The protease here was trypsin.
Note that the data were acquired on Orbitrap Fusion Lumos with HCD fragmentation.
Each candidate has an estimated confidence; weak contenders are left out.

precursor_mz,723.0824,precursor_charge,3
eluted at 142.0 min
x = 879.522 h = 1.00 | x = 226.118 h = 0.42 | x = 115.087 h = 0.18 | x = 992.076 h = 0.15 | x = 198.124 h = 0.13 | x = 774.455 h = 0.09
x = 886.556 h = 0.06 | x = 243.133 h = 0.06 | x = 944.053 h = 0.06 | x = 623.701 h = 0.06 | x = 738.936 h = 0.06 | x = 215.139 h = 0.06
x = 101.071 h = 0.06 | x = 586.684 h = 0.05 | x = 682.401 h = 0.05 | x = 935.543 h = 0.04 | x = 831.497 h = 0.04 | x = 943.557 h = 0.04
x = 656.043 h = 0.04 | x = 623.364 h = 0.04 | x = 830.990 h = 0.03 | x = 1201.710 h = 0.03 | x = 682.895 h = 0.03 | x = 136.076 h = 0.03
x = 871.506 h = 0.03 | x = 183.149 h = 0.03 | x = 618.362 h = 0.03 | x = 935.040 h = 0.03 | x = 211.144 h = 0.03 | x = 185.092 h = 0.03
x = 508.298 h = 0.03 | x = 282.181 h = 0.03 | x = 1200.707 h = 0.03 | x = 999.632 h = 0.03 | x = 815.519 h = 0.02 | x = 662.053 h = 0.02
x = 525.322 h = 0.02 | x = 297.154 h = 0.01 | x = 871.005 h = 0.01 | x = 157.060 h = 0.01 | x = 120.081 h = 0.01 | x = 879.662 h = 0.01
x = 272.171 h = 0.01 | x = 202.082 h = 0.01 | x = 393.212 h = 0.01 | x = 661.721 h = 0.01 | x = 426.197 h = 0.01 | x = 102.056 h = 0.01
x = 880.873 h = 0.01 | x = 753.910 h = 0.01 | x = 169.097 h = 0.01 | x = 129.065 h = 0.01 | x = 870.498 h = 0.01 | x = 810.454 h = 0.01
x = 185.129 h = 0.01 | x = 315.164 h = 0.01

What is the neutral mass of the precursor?
In daltons, 2166.225, from (m/z − 1.00728) × 3.

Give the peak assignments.
272.17 y2, 525.32 y4, 618.36 y10(2+), 738.94 y12(2+), 774.46 y13(2+), 830.99 y14(2+), 879.52 y15(2+), 943.56 y16(2+), 992.08 y17(2+), 661.72 y17(3+), 185.09 b2, 508.30 y4-17, 871.01 y15-17(2+), 935.04 y16-17(2+), 169.10 internal AP, 183.15 internal PL-28, 185.13 internal LA, 198.12 internal PQ-28, 211.14 internal PL, 215.14 internal LE-28, 226.12 internal PQ, 243.13 internal LE, 282.18 internal PLA, 297.15 internal APQ, 101.07 imm. Q, 102.06 imm. E, 662.05 y17(3+) iso1, 831.50 y14(2+) iso1, 935.54 y16-17(2+) iso1, 944.05 y16(2+) iso1

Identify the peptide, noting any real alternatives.
#1 [+42.0106]-AAPQPLALQLEQLLNPRPR (0.99)